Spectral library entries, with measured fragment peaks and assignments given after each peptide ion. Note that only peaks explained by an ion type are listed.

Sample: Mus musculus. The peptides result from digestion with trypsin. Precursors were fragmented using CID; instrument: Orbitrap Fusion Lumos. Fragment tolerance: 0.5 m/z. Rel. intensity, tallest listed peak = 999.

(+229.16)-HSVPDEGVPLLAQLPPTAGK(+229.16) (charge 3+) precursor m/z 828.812
400.4	253	y6++
553.4	52	b3
630.8	67	b10++
687.6	134	b11++
702.5	44	y5
718.1	95	y12++
723.1	210	b12++
765.4	49	b5
787.0	387	b13++
799.5	999	y6
800.5	259	y6 isotope
843.7	422	b14++
892.3	49	b15++
912.6	66	y7
913.8	46	y7 isotope
1026.8	40	b18++
1050.5	358	b8
1051.6	112	b8 isotope
1111.8	36	y9
1686.0	85	b14
1687.0	54	b14 isotope
How sure: 99%

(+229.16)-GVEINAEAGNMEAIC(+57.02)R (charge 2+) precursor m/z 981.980
515.3	594	b3
519.2	341	y4
628.5	443	b4
742.4	716	b5
924.6	560	b7-H2O
942.6	900	b7
943.4	463	b7 isotope
1021.5	999	y9
1150.5	379	y10
1184.7	340	b10
1221.5	405	y11
1335.6	790	y12
1444.7	488	b12
1448.7	662	y13
1577.7	537	y14
How sure: 99%

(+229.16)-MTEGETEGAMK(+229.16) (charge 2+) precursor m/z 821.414
333.2	249	a1
361.2	239	b1
376.3	360	y1
507.5	252	y2
578.4	151	y3
591.4	642	b3
635.4	918	y4
764.4	307	y5
777.4	698	b5
812.5	661	precursor-H2O++
865.5	772	y6
878.3	329	b6
994.4	166	y7
1007.4	666	b7
1051.6	999	y8
1064.6	276	b8
1135.6	487	b9
1180.7	210	y9
1266.6	231	b10
1281.6	651	y10
How sure: 99%

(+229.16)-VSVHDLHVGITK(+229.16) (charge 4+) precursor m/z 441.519
239.2	95	y2++
326.9	124	b4++
376.3	891	y1
377.3	79	y1 isotope
384.3	173	b5++
392.0	637	b9+++
417.1	204	y9+++
477.4	802	y2
478.4	114	y2 isotope
509.4	999	b7++
515.4	112	b3
556.2	134	y8++
558.9	145	b8++
587.5	568	b9++
590.4	125	y3
643.9	137	b10++
647.4	225	y4
880.5	70	b6
How sure: 99%

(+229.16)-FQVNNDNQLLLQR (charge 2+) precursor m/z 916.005
349.2	63	a1
377.2	163	b1
416.3	61	y3
477.3	59	a2
505.3	320	b2
506.3	45	b2 isotope
529.3	76	y4
576.4	71	a3
604.4	193	b3
642.4	67	y5
690.5	31	a4
718.4	101	b4
770.5	54	y6
832.5	105	b5
867.5	74	y7-NH3
884.6	999	y7
885.6	206	y7 isotope
930.5	83	b6-NH3
947.5	806	b6
948.5	211	b6 isotope
999.6	74	y8
1061.5	73	b7
1113.7	148	y9
1189.6	161	b8
1190.6	43	b8 isotope
1210.7	74	y10-NH3
1227.7	384	y10
1228.6	116	y10 isotope
1285.7	55	b9-NH3
1302.7	185	b9
1303.6	46	b9 isotope
1326.8	240	y11
1327.7	49	y11 isotope
1398.7	38	b10-NH3
1415.8	240	b10
1416.7	74	b10 isotope
1437.8	125	y12-NH3
1438.8	38	y12-NH3 isotope
1454.8	218	y12
1455.7	43	y12 isotope
1528.9	109	b11
1529.9	46	b11 isotope
1639.9	30	b12-NH3
1656.9	123	b12
1657.8	48	b12 isotope
How sure: 99%